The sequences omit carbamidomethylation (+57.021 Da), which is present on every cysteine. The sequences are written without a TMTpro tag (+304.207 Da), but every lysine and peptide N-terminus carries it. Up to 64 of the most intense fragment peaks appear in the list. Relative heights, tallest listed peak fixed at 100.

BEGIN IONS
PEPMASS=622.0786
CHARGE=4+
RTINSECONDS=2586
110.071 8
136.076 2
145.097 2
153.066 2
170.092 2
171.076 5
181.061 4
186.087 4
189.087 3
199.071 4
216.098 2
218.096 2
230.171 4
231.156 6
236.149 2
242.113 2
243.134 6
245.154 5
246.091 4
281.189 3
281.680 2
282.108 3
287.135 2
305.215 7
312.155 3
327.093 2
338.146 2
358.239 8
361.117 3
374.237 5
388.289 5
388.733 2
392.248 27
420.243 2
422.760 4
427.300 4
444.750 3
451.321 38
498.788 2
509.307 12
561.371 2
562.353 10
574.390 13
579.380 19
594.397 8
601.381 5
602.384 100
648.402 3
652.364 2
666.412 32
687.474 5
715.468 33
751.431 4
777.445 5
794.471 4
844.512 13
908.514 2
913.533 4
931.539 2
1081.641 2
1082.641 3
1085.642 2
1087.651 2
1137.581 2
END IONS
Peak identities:
171.076	internal-ST-H2O
186.087	internal-AN
189.087	internal-ST
216.098	internal-QS
218.096	internal-NM-CO
243.134	internal-IE
246.091	internal-NM
281.680	y2-NH3++
287.135	internal-TAN
305.215	whole tag
361.117	internal-NMD
388.733	y4-H2O++
392.248	b1
451.321	y1
561.371	y2-H2O
562.353	y2-NH3
574.390	a3
579.380	y2
602.384	b3
648.402	y3-H2O
666.412	y3
687.474	a4
715.468	b4
777.445	y4-NH3
794.471	y4
844.512	b5
908.514	y5
913.533	b6-H2O
931.539	b6
1137.581	y7
Call: SPLIESTANMDNNQSQK (very high)
Mods: only the fixed ones | Chemical formula: C91[13C]14H175N25[15N]4O37S | Calculated mass: 2484.2775 Da | Precursor error: +3.1 ppm | Explained intensity: 73% | Cleavages seen: 11 of 16 | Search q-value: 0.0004 | Protein: Protein phosphatase 1 regulatory subunit 12A (PPP1R12A, O14974) | Location: 299-315 | Taxon: Homo sapiens | Order taken from the database: P2-L3, T7-M10, D11-N12

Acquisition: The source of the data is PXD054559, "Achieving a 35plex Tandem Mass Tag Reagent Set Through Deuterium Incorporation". Sampled organism(s): Homo sapiens. Recorded for this sample: material: cells. The digestion used trypsin. The technique used to fragment the peptides was HCD.